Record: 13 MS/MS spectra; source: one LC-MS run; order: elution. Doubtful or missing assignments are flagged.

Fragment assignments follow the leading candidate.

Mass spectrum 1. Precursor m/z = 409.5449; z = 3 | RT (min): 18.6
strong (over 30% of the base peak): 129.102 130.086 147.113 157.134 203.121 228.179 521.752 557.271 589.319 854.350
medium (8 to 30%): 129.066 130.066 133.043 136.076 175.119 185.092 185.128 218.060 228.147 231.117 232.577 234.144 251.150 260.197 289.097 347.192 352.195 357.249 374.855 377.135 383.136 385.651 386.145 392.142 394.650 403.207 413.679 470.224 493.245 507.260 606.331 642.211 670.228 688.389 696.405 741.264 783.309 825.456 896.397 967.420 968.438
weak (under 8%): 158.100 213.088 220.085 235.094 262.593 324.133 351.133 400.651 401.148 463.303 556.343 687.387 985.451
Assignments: {"147.113": "y(1)", "260.197": "y(2)", "696.405": "y(5)", "493.245": "y(7)^2", "521.752": "y(8)^2", "557.271": "y(9)^2", "185.128": "b(2)", "854.350": "b(7)", "129.102": "y(1)-18", "130.086": "y(1)-17", "157.134": "a(2)", "129.066": "int(AG)", "218.060": "int(GC[+57.0215])", "289.097": "int(AGC[+57.0215])", "324.133": "int(EH[+57.0215])", "133.043": "imm. C(cam)"}
Candidate: IAGC[+57.0215]EH[+57.0215]ELLK
Est. probability: 0.55
Alternatives: IAGC[+57.0215]EHE[+57.0215]LLK 0.20
The doubt is over which residue is modified.

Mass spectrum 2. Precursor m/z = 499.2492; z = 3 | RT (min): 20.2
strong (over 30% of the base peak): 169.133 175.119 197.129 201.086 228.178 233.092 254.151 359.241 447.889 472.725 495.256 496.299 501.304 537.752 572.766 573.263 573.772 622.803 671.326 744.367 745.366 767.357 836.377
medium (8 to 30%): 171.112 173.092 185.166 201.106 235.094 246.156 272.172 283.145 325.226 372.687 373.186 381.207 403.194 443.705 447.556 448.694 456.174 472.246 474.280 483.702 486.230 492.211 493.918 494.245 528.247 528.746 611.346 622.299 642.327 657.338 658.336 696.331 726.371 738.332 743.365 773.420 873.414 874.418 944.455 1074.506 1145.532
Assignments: no ion series assigned
Candidate: none found

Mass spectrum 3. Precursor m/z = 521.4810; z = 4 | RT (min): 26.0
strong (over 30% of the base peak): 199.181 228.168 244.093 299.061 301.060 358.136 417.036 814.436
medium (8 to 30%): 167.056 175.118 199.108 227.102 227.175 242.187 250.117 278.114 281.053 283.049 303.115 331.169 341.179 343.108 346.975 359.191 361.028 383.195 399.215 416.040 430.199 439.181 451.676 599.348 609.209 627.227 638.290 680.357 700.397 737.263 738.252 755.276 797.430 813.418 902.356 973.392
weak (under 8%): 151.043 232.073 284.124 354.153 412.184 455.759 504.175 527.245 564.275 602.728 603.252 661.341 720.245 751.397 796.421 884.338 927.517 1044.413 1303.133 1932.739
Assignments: {"359.191": "y(3)", "627.227": "y(5)", "755.276": "y(6)", "902.356": "y(7)", "451.676": "y(7)^2", "973.392": "y(8)", "1044.413": "y(9)", "602.728": "y(10)^2", "242.187": "b(2)", "680.357": "b(6)", "751.397": "b(7)", "341.179": "y(3)-18", "609.209": "y(5)-18", "737.263": "y(6)-18", "738.252": "y(6)-17", "884.338": "y(7)-18"}
Candidate: LKPEPDAQC[+57.0215]AAFQEDPDK with an aluminium ion in place of three protons (+23.958 Da) (unlocalised)
Est. probability: 0.90

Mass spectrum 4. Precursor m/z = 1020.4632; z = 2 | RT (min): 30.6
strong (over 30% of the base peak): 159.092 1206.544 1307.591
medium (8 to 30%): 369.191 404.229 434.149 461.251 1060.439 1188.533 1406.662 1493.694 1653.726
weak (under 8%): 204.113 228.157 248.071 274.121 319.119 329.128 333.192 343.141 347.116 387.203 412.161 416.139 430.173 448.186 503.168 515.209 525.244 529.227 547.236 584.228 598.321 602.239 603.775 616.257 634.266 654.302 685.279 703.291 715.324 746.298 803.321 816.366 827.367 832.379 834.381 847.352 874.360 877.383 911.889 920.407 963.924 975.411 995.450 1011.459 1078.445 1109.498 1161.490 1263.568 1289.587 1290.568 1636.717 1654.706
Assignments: {"333.192": "y(2)", "404.229": "y(3)", "461.251": "y(4)", "832.379": "y(7)", "995.450": "y(8)", "1109.498": "y(9)", "1206.544": "y(10)", "603.775": "y(10)^2", "1307.591": "y(11)", "654.302": "y(11)^2", "1406.662": "y(12)", "1493.694": "y(13)", "1653.726": "y(14)", "827.367": "y(14)^2", "920.407": "y(15)^2", "963.924": "y(16)^2", "387.203": "b(3)", "547.236": "b(4)", "634.266": "b(5)", "834.381": "b(7)", "1636.717": "b(14)", "1188.533": "y(10)-18", "1289.587": "y(11)-18", "1290.568": "y(11)-17", "911.889": "y(15)-17^2", "369.191": "b(3)-18", "529.227": "b(4)-18", "616.257": "b(5)-18", "715.324": "b(6)-18", "816.366": "b(7)-18", "1011.459": "parent-18^2", "248.071": "int(C[+57.0215]S)", "274.121": "int(SW)", "347.116": "int(WC[+57.0215])", "416.139": "int(SWC[+57.0215]-18)", "434.149": "int(SWC[+57.0215])", "448.186": "int(C[+57.0215]SVT)", "746.298": "int(PNYD[-18.0106]HH)", "159.092": "imm. W"}
Candidate: ISWC[+57.0215]SVTPNYD[-18.0106]HHGAWK
Est. probability: 0.85
PTMs: carbamidomethylation on C4 and dehydration on D11 | Calculated mass: 2038.9108 Da | Intensity explained: 78% | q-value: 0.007 | Order not shown by the fragments: D11-H13, W16-K17

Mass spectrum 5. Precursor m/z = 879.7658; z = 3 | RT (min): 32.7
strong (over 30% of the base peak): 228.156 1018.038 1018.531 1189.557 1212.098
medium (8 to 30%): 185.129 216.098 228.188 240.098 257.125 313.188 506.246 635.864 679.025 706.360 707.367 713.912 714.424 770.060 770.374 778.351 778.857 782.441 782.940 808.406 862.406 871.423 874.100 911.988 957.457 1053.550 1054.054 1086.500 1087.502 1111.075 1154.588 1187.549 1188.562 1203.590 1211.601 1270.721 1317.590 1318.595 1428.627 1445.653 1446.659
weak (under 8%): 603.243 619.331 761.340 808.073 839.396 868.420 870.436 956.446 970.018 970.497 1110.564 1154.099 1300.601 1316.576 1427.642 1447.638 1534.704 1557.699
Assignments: {"1270.721": "y(12)", "635.864": "y(12)^2", "713.912": "y(13)^2", "782.441": "y(14)^2", "911.988": "y(16)^2", "1018.038": "y(18)^2", "1053.550": "y(19)^2", "1111.075": "y(20)^2", "1154.588": "y(21)^2", "770.060": "y(21)^3", "1211.601": "y(22)^2", "808.073": "y(22)^3", "216.098": "b(2)", "603.243": "b(6)", "874.100": "parent-17^3", "782.940": "y(14)^2 13C", "1018.531": "y(18)^2 13C", "1054.054": "y(19)^2 13C", "1212.098": "y(22)^2 13C"}
Candidate: SQNSN[+0.9840]APDC[+57.0215]VHRPPEGYLAVAVVR
Est. probability: 0.60
Alternatives: SQN[+0.9840]SNAPDC[+57.0215]VHRPPEGYLAVAVVR 0.25
The doubt is over which residue is modified.

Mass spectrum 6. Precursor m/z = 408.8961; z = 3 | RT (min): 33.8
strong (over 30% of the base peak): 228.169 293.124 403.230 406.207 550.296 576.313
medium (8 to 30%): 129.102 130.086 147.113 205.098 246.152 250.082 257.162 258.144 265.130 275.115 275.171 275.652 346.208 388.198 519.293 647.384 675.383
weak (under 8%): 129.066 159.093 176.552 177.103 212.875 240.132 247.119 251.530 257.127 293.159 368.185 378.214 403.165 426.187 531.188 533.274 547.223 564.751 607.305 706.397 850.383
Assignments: {"147.113": "y(1)", "275.171": "y(2)", "346.208": "y(3)", "403.230": "y(4)", "550.296": "y(5)", "275.652": "y(5)^2", "293.124": "b(2)", "406.207": "b(3)", "519.293": "b(4)", "576.313": "b(5)", "675.383": "b(6)", "129.102": "y(1)-18", "130.086": "y(1)-17", "257.162": "y(2)-18", "258.144": "y(2)-17", "533.274": "y(5)-17", "275.115": "b(2)-18", "388.198": "b(3)-18", "265.130": "a(2)", "378.214": "a(3)", "647.384": "a(6)", "129.066": "int(GA)", "177.103": "int(FG-28)", "205.098": "int(FG)"}
Candidate: [+26.0157]-EHIIGVFGAQK
Est. probability: 0.85
PTMs: an acetaldehyde adduct on the N-terminus | Calculated mass: 1223.6663 Da | Intensity explained: 80% | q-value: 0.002 | Order not shown by the fragments: E1-H2

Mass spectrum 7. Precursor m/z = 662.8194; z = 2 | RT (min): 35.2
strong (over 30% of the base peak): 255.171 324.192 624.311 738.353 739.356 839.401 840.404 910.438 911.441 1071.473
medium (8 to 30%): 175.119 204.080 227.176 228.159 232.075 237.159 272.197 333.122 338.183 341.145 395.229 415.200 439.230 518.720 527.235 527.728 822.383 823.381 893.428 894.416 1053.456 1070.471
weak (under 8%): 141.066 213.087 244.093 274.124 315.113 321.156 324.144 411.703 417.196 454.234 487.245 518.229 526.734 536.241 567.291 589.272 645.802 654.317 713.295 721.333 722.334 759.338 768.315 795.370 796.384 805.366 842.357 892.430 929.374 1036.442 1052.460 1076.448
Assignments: {"175.119": "y(1)", "338.183": "y(2)", "439.230": "y(3)", "567.291": "y(4)", "624.311": "y(5)", "738.353": "y(6)", "839.401": "y(7)", "910.438": "y(8)", "1070.471": "y(9)", "255.171": "b(2)", "415.200": "b(3)", "321.156": "y(2)-17", "721.333": "y(6)-17", "822.383": "y(7)-17", "892.430": "y(8)-18", "1052.460": "y(9)-18", "526.734": "y(9)-18^2", "237.159": "b(2)-18", "227.176": "a(2)", "204.080": "int(C[+57.0215]A-28)", "232.075": "int(C[+57.0215]A)", "274.124": "int(IC[+57.0215])", "315.113": "int(C[+57.0215]AT-18)", "333.122": "int(C[+57.0215]AT)"}
Candidate: [+27.9949]-LIC[+57.0215]ATNGQTYR
Est. probability: 0.85
PTMs: formylation on the N-terminus and carbamidomethylation on C3 | Calculated mass: 1323.6241 Da | Intensity explained: 41% | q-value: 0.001 | Order not shown by the fragments: L1-I2

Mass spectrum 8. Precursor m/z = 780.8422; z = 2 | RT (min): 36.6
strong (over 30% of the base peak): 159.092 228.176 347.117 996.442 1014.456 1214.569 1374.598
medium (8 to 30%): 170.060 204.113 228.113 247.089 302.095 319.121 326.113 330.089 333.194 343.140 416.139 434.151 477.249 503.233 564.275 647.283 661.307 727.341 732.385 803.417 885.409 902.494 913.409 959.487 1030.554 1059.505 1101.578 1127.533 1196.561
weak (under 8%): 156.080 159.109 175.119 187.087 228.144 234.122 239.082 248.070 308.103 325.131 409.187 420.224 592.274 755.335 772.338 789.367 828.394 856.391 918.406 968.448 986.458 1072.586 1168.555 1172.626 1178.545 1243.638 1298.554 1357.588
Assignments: {"333.194": "y(2)", "420.224": "y(3)", "477.249": "y(4)", "564.275": "y(5)", "727.341": "y(6)", "828.394": "y(7)", "885.409": "y(8)", "1014.456": "y(9)", "1127.533": "y(10)", "1214.569": "y(11)", "1374.598": "y(12)", "347.117": "b(2)", "434.151": "b(3)", "996.442": "y(9)-18", "1196.561": "y(11)-18", "1357.588": "y(12)-17", "416.139": "b(3)-18", "319.121": "a(2)", "772.338": "parent-17^2", "248.070": "int(C[+57.0215]S)", "159.092": "imm. W"}
Candidate: WC[+57.0215]SLT[+27.9949]GTYSGSWK
Est. probability: 0.55
Alternatives: WC[+57.0215]SLTGT[+27.9949]YSGSWK 0.25; WC[+57.0215]SLTGTYS[+27.9949]GSWK 0.05
The doubt is over which residue is modified.

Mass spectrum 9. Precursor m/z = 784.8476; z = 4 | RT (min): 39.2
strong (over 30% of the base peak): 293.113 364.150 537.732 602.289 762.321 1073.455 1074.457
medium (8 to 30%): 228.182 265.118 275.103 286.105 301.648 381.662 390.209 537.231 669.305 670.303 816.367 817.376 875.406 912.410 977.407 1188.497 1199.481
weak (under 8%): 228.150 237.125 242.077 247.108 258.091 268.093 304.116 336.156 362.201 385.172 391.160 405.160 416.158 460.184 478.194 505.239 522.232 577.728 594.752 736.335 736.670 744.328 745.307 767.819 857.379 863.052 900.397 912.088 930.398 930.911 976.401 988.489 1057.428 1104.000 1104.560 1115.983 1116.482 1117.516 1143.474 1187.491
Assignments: {"390.209": "y(3)", "505.239": "y(4)", "602.289": "y(5)", "301.648": "y(5)^2", "762.321": "y(6)", "381.662": "y(6)^2", "875.406": "y(7)", "988.489": "y(8)", "1117.516": "y(9)", "1115.983": "y(18)^2", "744.328": "y(18)^3", "863.052": "y(21)^3", "912.088": "y(22)^3", "304.116": "b(3)", "745.307": "y(6)-17", "857.379": "y(7)-18", "286.105": "b(3)-18", "385.172": "b(4)-18", "391.160": "int(FEN)", "1116.482": "y(18)^2 13C"}
Candidate: DSTVFENLPDEADRDKYELLC[+57.0215]PDNTR plus an aluminium ion in place of three protons (+23.958 Da), site not determined
Est. probability: 0.40

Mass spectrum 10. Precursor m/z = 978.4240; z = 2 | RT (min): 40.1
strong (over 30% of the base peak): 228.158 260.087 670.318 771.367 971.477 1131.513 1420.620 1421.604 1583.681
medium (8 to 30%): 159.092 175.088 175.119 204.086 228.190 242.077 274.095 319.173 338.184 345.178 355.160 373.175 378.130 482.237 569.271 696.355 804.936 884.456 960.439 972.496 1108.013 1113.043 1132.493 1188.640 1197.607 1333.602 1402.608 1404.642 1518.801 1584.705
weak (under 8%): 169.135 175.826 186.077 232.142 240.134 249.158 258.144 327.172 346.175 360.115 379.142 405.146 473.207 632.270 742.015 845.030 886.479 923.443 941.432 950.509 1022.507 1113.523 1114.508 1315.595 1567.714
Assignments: {"175.119": "y(1)", "232.142": "y(2)", "319.173": "y(3)", "482.237": "y(4)", "569.271": "y(5)", "670.318": "y(6)", "771.367": "y(7)", "884.456": "y(8)", "971.477": "y(9)", "1131.513": "y(10)", "1333.602": "y(11)", "1420.620": "y(12)", "1583.681": "y(13)", "260.087": "b(3)", "373.175": "b(4)", "1315.595": "y(11)-18", "1402.608": "y(12)-18", "242.077": "b(3)-18", "355.160": "b(4)-18", "345.178": "a(4)", "240.134": "int(GSL-18)", "258.144": "int(GSL)", "159.092": "imm. W"}
Candidate: DGSLYSW[+15.9949]C[+57.0215]SLTTSYSGR
Est. probability: 0.90
PTMs: oxidation on W7 and carbamidomethylation on C8 | Calculated mass: 1954.8367 Da | Intensity explained: 57% | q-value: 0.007 | Order not shown by the fragments: D1-S3

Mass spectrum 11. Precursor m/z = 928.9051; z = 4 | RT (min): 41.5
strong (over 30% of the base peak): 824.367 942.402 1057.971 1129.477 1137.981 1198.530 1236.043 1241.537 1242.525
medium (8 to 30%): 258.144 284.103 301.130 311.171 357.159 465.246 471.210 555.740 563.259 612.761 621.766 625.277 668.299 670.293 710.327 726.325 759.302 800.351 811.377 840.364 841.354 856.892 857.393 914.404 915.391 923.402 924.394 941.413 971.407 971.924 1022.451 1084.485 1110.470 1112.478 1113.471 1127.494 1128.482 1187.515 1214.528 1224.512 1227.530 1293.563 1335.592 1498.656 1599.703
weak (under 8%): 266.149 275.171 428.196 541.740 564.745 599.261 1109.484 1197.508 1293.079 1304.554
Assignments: {"275.171": "y(2)", "563.259": "y(4)", "710.327": "y(5)", "811.377": "y(6)", "971.407": "y(7)", "1084.485": "y(8)", "1198.530": "y(9)", "1335.592": "y(10)", "668.299": "y(10)^2", "1498.656": "y(11)", "1599.703": "y(12)", "800.351": "y(12)^2", "856.892": "y(13)^2", "914.404": "y(14)^2", "971.924": "y(15)^2", "1022.451": "y(16)^2", "1057.971": "y(17)^2", "1137.981": "y(18)^2", "1187.515": "y(19)^2", "1236.043": "y(20)^2", "824.367": "y(20)^3", "1293.563": "y(21)^2", "465.246": "b(4)", "625.277": "b(5)", "726.325": "b(6)", "840.364": "b(7)", "941.413": "b(8)", "471.210": "b(8)^2", "1127.494": "b(9)", "1242.525": "b(10)", "621.766": "b(10)^2", "670.293": "b(11)^2", "258.144": "y(2)-17", "1129.477": "y(18)-17^2", "1227.530": "y(20)-17^2", "923.402": "b(8)-18", "1109.484": "b(9)-18", "1110.470": "b(9)-17", "555.740": "b(9)-17^2", "1224.512": "b(10)-18", "612.761": "b(10)-18^2", "1214.528": "a(10)", "924.394": "parent-18^4", "301.130": "int(YH)", "357.159": "int(PVC[+57.0215])", "428.196": "int(PVC[+57.0215]A)", "857.393": "y(13)^2 13C"}
Candidate: DVLHC[+57.0215]TNTWN[+0.9840]PVC[+57.0215]ATDDITYHNIC[+57.0215]TFC[+57.0215]QQK
Est. probability: 0.90
PTMs: carbamidomethylation on C5, deamidation on N10, carbamidomethylation on C13, carbamidomethylation on C24 and carbamidomethylation on C27 | Calculated mass: 3711.5851 Da | Intensity explained: 80% | Order not shown by the fragments: D1-H4, C27-Q28, Q29-K30

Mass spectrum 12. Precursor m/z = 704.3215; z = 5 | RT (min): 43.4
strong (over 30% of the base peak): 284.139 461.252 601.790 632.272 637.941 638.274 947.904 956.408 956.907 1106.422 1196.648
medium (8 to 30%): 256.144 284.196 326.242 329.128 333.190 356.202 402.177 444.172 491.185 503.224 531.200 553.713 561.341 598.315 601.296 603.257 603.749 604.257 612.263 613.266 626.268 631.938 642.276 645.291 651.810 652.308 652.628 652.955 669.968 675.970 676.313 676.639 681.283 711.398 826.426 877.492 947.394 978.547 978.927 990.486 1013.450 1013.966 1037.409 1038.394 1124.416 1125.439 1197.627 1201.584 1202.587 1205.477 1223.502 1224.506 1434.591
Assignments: no ion series assigned
Candidate: unassigned

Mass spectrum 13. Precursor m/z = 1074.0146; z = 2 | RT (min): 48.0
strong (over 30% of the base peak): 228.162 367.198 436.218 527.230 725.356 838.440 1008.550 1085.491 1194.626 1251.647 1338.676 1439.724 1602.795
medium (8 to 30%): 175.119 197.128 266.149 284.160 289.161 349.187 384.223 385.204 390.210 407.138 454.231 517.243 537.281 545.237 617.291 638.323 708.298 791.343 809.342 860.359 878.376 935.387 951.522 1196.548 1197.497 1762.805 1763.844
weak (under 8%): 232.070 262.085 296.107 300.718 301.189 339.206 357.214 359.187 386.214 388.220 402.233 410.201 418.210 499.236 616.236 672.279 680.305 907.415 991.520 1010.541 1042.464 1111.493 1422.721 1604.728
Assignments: {"175.119": "y(1)", "289.161": "y(2)", "390.210": "y(3)", "537.281": "y(4)", "638.323": "y(5)", "725.356": "y(6)", "838.440": "y(7)", "951.522": "y(8)", "1008.550": "y(9)", "1194.626": "y(10)", "1251.647": "y(11)", "1338.676": "y(12)", "1439.724": "y(13)", "1602.795": "y(14)", "1762.805": "y(15)", "197.128": "b(2)", "284.160": "b(3)", "385.204": "b(4)", "545.237": "b(5)", "708.298": "b(6)", "809.342": "b(7)", "991.520": "y(9)-17", "266.149": "b(3)-18", "367.198": "b(4)-18", "527.230": "b(5)-18", "791.343": "b(7)-18", "878.376": "b(8)-18", "935.387": "b(9)-18", "357.214": "a(4)", "517.243": "a(5)", "680.305": "a(6)", "262.085": "int(TC[+57.0215])"}
Candidate: [+26.0157]-LGSTC[+57.0215]YTSGWGLISTFTNR
Est. probability: 0.90
PTMs: an acetaldehyde adduct on the N-terminus and carbamidomethylation on C5 | Calculated mass: 2146.0153 Da | Intensity explained: 70% | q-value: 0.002 | Order not shown by the fragments: L1-G2

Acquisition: Source organism: Equus caballus. Conditions of this sample: material: spermatozoa (semen pellet). The digest was prepared with trypsin. Acquired on Q Exactive HF with HCD.